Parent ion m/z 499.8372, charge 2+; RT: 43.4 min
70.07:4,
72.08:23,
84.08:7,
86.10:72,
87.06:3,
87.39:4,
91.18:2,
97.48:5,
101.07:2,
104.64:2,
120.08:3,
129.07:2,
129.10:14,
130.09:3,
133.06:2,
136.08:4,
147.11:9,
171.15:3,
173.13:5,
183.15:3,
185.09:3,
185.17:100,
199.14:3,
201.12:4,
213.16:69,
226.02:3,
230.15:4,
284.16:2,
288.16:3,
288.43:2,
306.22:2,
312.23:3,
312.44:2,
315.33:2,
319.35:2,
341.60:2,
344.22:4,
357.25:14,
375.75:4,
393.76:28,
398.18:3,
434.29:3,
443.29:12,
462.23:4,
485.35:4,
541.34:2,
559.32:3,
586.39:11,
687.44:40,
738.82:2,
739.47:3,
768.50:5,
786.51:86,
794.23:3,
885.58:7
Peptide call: IVVTTKPLK (firm, 99%)
Formula: C47H87N11O12
Monoisotopic mass: 997.6536 Da
Error: +6.3 ppm
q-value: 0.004
Termini: one end was not made by the enzyme
What each peak is:
70.07:4 imm(P),
72.08:23 imm(V),
84.08:7 imm(K-NH3),
86.10:72 imm(L/I),
87.06:3 unknown,
87.39:4 unknown,
91.18:2 unknown,
97.48:5 unknown,
101.07:2 unknown,
104.64:2 unknown,
120.08:3 unknown,
129.07:2 unknown,
129.10:14 y1-H2O,
130.09:3 y1-NH3,
133.06:2 unknown,
136.08:4 unknown,
147.11:9 y1,
171.15:3 internal VV-CO,
173.13:5 internal VT-CO,
183.15:3 unknown,
185.09:3 unknown,
185.17:100 a2,
199.14:3 internal VV,
201.12:4 internal VT,
213.16:69 b2,
226.02:3 unknown,
230.15:4 internal TK,
284.16:2 unknown,
288.16:3 unknown,
288.43:2 unknown,
306.22:2 unknown,
312.23:3 b3,
312.44:2 unknown,
315.33:2 unknown,
319.35:2 unknown,
341.60:2 unknown,
344.22:4 y6^2,
357.25:14 y3,
375.75:4 unknown,
393.76:28 y7^2,
398.18:3 unknown,
434.29:3 y8-H2O^2,
443.29:12 y8^2,
462.23:4 unknown,
485.35:4 y4,
541.34:2 unknown,
559.32:3 unknown,
586.39:11 y5,
687.44:40 y6,
738.82:2 unknown,
739.47:3 b7,
768.50:5 y7-H2O,
786.51:86 y7,
794.23:3 unknown,
885.58:7 y8

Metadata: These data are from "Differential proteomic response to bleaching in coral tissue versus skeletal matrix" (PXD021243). Sample conditions: organism: Montipora capitata; material: skeletal matrix; treatment: non-bleached. Enzyme: trypsin. Fragment spectra were generated by HCD and measured on Q Exactive.